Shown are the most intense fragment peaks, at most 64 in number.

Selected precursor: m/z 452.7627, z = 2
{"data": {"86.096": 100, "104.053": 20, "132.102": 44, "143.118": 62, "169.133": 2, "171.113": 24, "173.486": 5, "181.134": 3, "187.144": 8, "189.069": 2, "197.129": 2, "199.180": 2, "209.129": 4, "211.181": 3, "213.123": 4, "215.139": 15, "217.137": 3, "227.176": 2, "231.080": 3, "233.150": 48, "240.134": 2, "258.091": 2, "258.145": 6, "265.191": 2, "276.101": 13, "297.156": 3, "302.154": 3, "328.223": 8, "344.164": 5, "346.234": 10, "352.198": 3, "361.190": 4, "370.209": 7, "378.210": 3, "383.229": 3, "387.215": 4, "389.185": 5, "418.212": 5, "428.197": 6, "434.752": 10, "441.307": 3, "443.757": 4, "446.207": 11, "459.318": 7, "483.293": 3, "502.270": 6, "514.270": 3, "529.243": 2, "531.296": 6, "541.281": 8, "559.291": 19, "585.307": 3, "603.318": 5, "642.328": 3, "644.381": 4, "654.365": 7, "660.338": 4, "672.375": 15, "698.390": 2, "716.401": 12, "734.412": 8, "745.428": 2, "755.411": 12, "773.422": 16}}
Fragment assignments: y1 at 132.102, y2 at 233.150, y3 at 346.234, y4 at 459.318, y7 at 734.412, b2 at 171.113, b3 at 258.145, b5 at 446.207, b6 at 559.291, b7 at 672.375, b8 at 773.422, y2-H2O at 215.139, y3-H2O at 328.223, y4-H2O at 441.307, y7-H2O at 716.401, b3-H2O at 240.134, b4-H2O at 297.156, b5-H2O at 428.197, b6-H2O at 541.281, b7-H2O at 654.365, b8-H2O at 755.411, a2 at 143.118, a5 at 418.212, a6 at 531.296, a7 at 644.381, a8 at 745.428, prec-H2O(2+) at 443.757, int(GM) at 189.069, int(IL-CO) at 199.180, int(IL) at 227.176, int(SGM-H2O) at 258.091, int(SGM) at 276.101, int(GMI) at 302.154, int(LSGM) at 389.185, Imm-L/I at 86.096, Imm-M at 104.053
Rank 1: GLSGMILTL
Probability: 0.99
Other candidates: -
Error: +1.0 ppm
Intensity explained: 83%
Backbone bonds with an ion: 6 of 8
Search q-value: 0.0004
Neutral mass: 903.511 Da
Residues whose order the peaks leave open: G1-L2, G4-M5

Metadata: Sample source (organism): Homo sapiens. Sample conditions: run type: fraction series; strain: SK-N-MC expressing HLA-A*02:01; material: cells; health: Ewing sarcoma; treatment: interferon gamma; dose: 100 IU/mL; time: 24 h; extract: HLA class I peptides (bb7.2 immunoprecipitation); fraction: 7. There was no protease digestion in this experiment. These are HCD spectra acquired on Orbitrap Fusion.